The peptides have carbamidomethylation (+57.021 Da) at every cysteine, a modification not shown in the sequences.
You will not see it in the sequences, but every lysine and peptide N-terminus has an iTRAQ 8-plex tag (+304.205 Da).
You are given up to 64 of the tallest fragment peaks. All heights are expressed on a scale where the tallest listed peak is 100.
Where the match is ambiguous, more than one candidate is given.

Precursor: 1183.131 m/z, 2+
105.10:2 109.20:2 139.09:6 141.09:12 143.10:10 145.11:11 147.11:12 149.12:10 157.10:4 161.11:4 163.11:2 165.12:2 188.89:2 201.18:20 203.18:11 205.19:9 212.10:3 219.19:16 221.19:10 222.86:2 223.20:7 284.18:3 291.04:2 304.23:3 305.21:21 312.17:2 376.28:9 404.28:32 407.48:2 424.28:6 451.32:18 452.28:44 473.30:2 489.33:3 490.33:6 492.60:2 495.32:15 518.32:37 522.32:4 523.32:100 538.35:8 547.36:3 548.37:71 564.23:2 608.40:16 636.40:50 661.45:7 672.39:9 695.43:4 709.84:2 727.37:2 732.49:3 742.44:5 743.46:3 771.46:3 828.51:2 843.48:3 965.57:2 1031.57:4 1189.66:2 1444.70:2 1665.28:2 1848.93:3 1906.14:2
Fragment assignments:
518.32  b2
404.28  b1
305.21  tag ion
451.32  y1
376.28  a1
672.39  b4
538.35  y2
490.33  a2
742.44  y4
1031.57  y7
843.48  y5
771.46  b5
Candidate sequences:
#1 VNPGVGSGGFSASTTGFSK (almost certain, 99%)
Calculated monoisotopic mass: 2364.2535 Da; Explained intensity: 23%; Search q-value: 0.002; Source protein: Orn/DAP/Arg decarboxylase 2 N-terminal domain-containing protein (PTTT1_LOCUS40689, A0A8J9TAG8); Position in protein: 183-201; Precursor neutral mass: 2364.247 Da

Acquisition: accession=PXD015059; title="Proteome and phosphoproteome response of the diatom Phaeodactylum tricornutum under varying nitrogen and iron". Sample organism: Phaeodactylum tricornutum. The sample: material: cells. The digestion used trypsin. Tandem mass spectra were obtained on LTQ Orbitrap Velos.